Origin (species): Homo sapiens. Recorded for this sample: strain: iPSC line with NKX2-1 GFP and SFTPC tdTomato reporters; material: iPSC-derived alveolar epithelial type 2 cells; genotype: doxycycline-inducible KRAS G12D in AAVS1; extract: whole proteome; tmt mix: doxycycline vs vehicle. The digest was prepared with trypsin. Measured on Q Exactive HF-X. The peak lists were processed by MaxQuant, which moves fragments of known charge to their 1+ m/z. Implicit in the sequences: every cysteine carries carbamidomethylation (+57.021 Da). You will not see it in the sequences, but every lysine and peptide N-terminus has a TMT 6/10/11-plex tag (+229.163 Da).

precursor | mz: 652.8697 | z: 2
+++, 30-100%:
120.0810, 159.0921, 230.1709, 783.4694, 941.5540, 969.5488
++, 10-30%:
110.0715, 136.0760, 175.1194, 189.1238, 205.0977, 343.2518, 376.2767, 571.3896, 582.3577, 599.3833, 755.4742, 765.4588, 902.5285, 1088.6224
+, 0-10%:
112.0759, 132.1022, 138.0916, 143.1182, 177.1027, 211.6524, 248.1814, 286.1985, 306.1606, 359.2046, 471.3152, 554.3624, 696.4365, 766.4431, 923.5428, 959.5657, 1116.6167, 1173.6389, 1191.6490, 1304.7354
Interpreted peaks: {"imm. F": 120.0810, "y1": 132.1022, "imm. W": 159.0921, "internal-FG-CO": 177.1027, "y2": 189.1238, "internal-FG": 205.0977, "cleaved tag": 230.1709, "a4": 571.3896, "b4-NH3": 582.3577, "b4": 599.3833, "b5": 696.4365, "a6": 755.4742, "b6-H2O": 765.4588, "b6-NH3": 766.4431, "b6": 783.4694, "a7": 941.5540, "b7": 969.5488, "a8": 1088.6224, "b8": 1116.6167, "b9": 1173.6389, "parent": 1304.7354}
Top hit: RGGVPSWFGL
Estimated probability: 0.99
Runners-up: nothing close
Chemical formula: C59[13C]4H94N15[15N]O14; Theoretical neutral mass: 1303.7240 Da; Precursor error: +0.7 ppm; Explained intensity: 78%; Bond coverage: 6 of 9; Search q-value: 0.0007; Protein's organism: Homo sapiens; Precursor neutral mass: 1303.725 Da